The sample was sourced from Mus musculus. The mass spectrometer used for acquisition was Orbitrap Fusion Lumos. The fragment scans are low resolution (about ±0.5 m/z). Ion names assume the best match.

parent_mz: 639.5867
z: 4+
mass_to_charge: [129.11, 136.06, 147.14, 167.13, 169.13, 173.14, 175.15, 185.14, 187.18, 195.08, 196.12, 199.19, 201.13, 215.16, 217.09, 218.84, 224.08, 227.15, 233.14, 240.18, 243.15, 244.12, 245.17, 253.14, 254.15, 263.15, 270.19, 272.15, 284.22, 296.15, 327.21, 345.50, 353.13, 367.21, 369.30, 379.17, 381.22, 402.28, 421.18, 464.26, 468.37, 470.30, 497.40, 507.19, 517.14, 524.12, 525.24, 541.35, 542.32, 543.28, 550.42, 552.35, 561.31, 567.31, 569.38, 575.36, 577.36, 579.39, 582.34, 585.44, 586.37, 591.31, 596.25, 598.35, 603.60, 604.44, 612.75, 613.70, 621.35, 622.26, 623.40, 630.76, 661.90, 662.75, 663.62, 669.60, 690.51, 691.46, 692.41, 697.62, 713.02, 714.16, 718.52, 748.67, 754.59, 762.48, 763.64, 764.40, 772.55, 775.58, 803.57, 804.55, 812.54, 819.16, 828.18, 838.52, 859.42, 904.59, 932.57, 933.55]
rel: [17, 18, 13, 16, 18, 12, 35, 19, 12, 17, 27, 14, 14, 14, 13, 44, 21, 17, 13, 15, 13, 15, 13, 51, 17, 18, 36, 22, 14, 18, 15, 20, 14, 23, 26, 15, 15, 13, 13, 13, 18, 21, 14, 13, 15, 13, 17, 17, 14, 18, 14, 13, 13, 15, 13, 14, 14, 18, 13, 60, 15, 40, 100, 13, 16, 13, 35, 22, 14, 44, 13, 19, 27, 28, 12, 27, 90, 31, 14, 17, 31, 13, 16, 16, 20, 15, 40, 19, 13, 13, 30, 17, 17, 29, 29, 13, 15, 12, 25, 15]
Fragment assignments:
175.15  y1
270.19  b2
367.21  b3
464.26  b4
585.44  y5
586.37  y5 isotope
661.90  y11++
690.51  b6
691.46  b6 isotope
713.02  y13-H3PO4++
718.52  y12++
763.64  y14-H3PO4++
803.57  b7
804.55  b7 isotope
812.54  y14++
838.52  y8-H3PO4
932.57  b8
Best candidate: IRPPPELETSLTERPSS[Phospho]PSLLR [fair] or IRPPPELETSLTERPS[Phospho]SPSLLR [speculative]
These differ only in where the modification sits.
Protein's organism: Mus musculus